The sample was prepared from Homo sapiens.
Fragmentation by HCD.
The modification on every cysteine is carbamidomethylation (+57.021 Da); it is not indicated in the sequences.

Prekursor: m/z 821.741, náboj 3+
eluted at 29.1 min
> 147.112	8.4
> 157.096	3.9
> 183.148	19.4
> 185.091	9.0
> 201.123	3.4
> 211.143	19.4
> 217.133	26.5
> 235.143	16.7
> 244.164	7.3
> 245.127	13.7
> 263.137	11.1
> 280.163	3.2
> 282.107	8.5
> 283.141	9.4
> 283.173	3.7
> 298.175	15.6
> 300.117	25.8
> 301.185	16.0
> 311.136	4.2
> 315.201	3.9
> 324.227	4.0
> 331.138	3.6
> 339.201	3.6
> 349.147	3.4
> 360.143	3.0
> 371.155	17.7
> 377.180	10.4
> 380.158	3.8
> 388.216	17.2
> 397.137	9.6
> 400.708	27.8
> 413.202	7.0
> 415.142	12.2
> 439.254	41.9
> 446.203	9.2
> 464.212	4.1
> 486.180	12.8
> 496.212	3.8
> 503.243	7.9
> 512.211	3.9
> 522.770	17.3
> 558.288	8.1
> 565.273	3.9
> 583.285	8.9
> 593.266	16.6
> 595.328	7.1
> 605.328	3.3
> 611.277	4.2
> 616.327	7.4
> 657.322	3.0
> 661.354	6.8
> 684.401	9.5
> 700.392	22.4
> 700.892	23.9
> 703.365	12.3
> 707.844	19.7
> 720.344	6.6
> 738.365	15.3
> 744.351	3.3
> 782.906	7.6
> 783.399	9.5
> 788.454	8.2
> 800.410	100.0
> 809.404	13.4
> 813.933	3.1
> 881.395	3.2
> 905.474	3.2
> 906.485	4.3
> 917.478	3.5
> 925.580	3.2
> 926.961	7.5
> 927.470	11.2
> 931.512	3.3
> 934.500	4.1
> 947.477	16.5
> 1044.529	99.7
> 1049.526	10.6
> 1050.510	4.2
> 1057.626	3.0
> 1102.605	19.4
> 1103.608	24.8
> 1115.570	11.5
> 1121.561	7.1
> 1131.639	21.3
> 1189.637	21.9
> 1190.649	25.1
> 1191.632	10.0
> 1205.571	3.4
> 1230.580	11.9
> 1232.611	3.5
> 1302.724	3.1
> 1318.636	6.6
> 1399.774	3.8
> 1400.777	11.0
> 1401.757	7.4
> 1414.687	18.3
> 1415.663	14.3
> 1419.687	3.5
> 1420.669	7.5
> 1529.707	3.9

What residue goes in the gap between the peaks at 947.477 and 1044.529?
The residue mass of proline (P) is 97.053, which matches the gap of 97.052.

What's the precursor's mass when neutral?
It is 2462.201 Da, since (m/z − 1.00728) × 3 gives that value.

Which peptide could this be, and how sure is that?
YVNSFPLLDPSDAPFPSLDSPGK
Estimated confidence: secure

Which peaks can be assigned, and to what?
147.11 y1; 157.10 internal PS-CO; 183.15 internal PL-CO; 185.09 internal PS; 201.12 internal SL; 211.14 internal PL; 235.14 a2; 245.13 b2-H2O; 263.14 b2; 280.16 internal PSL-H2O; 282.11 internal DPS-H2O; 283.17 y3-H2O; 298.18 internal PSL; 300.12 internal DPS; 301.19 y3; 324.23 internal PLL; 331.14 internal NSF-H2O; 349.15 internal NSF; 371.16 internal PSDA; 377.18 b3; 388.22 y4; 400.71 y8 2+; 413.20 internal LDPS; 415.14 internal DPSD; 439.25 internal PLLD; 446.20 b4-H2O; 464.21 b4; 503.24 y5; 522.77 y10 2+; 558.29 y11 2+; 583.29 a5; 593.27 b5-H2O; 611.28 b5; 616.33 y6; 657.32 internal PFPSLD; 703.37 y7; 707.84 y14 2+; 800.41 y8; 917.48 b8-NH3; 926.96 y18 2+; 927.47 y18 2+ M+1; 934.50 b8; 947.48 y9; 1044.53 y10; 1049.53 b9; 1115.57 y11; 1414.69 y14; 1419.69 b13; 1529.71 y15

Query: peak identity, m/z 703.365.
The ion observed at m/z 703.365 is y7. It represents the last 7 residues (SLDSPGK), charge 1+.

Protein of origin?
TRAF family member-associated NF-kappa-B activator (TANK, Q92844), residues 338 to 360.